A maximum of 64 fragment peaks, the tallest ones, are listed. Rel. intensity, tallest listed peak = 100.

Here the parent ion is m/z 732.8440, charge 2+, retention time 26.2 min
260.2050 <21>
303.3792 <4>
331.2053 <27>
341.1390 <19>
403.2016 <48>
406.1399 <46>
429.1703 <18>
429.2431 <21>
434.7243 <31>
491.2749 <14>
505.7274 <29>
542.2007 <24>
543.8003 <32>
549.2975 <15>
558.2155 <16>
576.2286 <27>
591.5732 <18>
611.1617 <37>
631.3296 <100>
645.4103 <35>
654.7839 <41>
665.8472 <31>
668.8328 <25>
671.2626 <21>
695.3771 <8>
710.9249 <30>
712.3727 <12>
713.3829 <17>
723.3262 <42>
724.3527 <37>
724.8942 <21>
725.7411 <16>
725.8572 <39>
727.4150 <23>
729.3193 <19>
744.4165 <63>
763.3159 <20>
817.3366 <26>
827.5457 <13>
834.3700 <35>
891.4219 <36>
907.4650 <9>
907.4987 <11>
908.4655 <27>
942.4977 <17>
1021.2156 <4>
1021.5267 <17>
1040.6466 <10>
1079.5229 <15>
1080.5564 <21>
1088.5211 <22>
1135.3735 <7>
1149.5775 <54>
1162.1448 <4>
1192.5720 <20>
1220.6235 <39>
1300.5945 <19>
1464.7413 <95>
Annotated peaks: 331.21 is y(3) +GVR | 631.33 is y(5) +HY | 744.42 is y(6) +I | 907.47 is y(7) +Y | 1021.53 is y(8) +N | 1149.58 is y(10) +AG | 1220.62 is y(11) +A | 558.22 is b(6) | 834.37 is b(8) +YI | 817.34 is b(8)-NH3
ID: EDAAGNYIHYGVR, 99%
Intensity explained: 25%; Cleavages seen: 7 of 12; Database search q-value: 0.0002; Neutral mass: 1463.673 Da; Cleavage: one end was not made by the enzyme; Order not shown by the fragments: E1-D2, A4-G5, H9-Y10, G11-R13

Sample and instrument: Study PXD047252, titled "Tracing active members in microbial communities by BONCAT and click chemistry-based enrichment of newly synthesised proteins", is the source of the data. Organisms in this study: Saccharomyces cerevisiae and Escherichia coli str. K-12 substr. W3110. Recorded for this sample: extract: newly synthesised protein eluate (amino acid-blocked streptavidin beads). The proteins were cleaved with trypsin. The spectra were recorded on Bruker Daltonics timsTOF series.